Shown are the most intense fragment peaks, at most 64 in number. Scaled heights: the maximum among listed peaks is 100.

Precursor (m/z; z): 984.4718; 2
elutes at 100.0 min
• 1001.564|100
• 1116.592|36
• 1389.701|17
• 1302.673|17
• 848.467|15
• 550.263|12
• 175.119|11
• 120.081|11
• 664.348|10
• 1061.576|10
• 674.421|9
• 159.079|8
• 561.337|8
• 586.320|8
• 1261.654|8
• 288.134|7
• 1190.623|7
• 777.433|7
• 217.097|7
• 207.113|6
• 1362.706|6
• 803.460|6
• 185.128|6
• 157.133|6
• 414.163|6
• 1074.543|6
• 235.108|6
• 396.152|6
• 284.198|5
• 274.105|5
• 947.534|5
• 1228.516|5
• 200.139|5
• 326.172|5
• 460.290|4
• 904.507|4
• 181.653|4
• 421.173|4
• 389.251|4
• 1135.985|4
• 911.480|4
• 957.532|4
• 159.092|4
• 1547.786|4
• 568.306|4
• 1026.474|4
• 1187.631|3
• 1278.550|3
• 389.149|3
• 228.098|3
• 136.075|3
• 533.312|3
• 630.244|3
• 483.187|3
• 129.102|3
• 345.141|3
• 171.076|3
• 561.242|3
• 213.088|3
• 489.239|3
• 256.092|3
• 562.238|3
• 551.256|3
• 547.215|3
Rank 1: FSADGTSWDPTELTATLR
Est. probability: 99%
Modifications: none
Molecular formula: C86H130N22O31
Calculated mass: 1966.9272 Da
Intensity explained: 57%
Backbone bonds with an ion: 13 of 17
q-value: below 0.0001
Source protein: Hydroxyacyl-CoA dehydrogenase ChsB1 (chsB1, O53547)
Residues: 280-297
Measured neutral mass: 1966.929 Da
Peak annotations: y_1 = 175.119; y_3 = 389.251; y_4 = 460.290; y_5 = 561.337; y_6 = 674.421; y_7 = 803.460; y_8 = 904.507; y_9 = 1001.564; y_10 = 1116.592; y_11 = 1302.673; y_12 = 1389.701; y_14 = 1547.786; b_2 = 235.108; b_4 = 421.173; b_2-H2O = 217.097; b_3-H2O = 288.134; a_2 = 207.113; internal-DP = 213.088; internal-SAD-H2O = 256.092; internal-SAD = 274.105; internal-SWD = 389.149; immonium F = 120.081; immonium W = 159.092
Likely interfering peptide: TDQKLPDIYIAM[+15.9949]GQTAENVAIMTGISR (3+, m/z 984.83): b_3 = 345.141; b_5 = 586.320; y_6 = 664.348; y_7 = 777.433; y_8 = 848.467; b_8 = 911.480; y_9 = 947.534; y_10 = 1061.576; b_9 = 1074.543; b_10 = 1187.631; y_11 = 1190.623; y_12 = 1261.654; y_13 = 1362.706

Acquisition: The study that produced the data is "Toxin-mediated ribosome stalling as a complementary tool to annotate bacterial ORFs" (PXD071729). Source species: Mycobacterium tuberculosis H37Rv. Digestion: trypsin. MS used: Orbitrap Eclipse.